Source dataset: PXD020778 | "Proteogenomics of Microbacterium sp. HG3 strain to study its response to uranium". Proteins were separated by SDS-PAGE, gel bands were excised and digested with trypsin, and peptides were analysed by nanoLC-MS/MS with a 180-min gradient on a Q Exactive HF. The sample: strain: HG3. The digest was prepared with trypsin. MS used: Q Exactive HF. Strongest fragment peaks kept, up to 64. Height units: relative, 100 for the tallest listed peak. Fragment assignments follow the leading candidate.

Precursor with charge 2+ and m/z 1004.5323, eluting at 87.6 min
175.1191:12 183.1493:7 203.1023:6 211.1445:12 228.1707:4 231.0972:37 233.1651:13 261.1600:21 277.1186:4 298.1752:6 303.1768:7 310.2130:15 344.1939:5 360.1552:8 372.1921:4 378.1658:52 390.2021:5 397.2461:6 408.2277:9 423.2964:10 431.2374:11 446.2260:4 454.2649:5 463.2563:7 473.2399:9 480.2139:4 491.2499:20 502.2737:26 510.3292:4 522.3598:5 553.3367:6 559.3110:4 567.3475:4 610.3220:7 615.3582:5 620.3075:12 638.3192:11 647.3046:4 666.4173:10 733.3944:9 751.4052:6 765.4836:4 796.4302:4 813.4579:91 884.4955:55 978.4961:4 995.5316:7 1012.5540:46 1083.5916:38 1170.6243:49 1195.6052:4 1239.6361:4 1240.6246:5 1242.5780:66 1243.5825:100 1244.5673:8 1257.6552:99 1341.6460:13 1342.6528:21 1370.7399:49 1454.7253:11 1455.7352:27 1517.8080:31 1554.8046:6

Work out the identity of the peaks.
175.1191 [y1], 303.1768 [y2], 431.2374 [y3], 502.2737 [y4], 615.3582 [y5], 813.4579 [y7], 884.4955 [y8], 1012.5540 [y9], 1083.5916 [y10], 1170.6243 [y11], 1257.6552 [y12], 1370.7399 [y13], 1517.8080 [y14], 231.0972 [b2], 378.1658 [b3], 491.2499 [b4], 638.3192 [b5], 751.4052 [b6], 1195.6052 [b11], 796.4302 [y7-NH3], 1239.6361 [y12-H2O], 1240.6246 [y12-NH3], 360.1552 [b3-H2O], 473.2399 [b4-H2O], 620.3075 [b5-H2O], 733.3944 [b6-H2O], 978.4961 [b9-H2O], 203.1023 [a2], 463.2563 [a4], 610.3220 [a5], 995.5316 [parent-H2O^2], 233.1651 [FL-CO internal], 261.1600 [FL internal], 277.1186 [EF internal], 372.1921 [EFL-H2O internal], 390.2021 [EFL internal], 408.2277 [FLF internal]

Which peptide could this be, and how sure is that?
TEFLFLSSAQAPTIAQQR
Chance of being right: 99%

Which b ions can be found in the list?
b2, b3, b4, b5, b6 and b11.

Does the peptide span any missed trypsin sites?
None.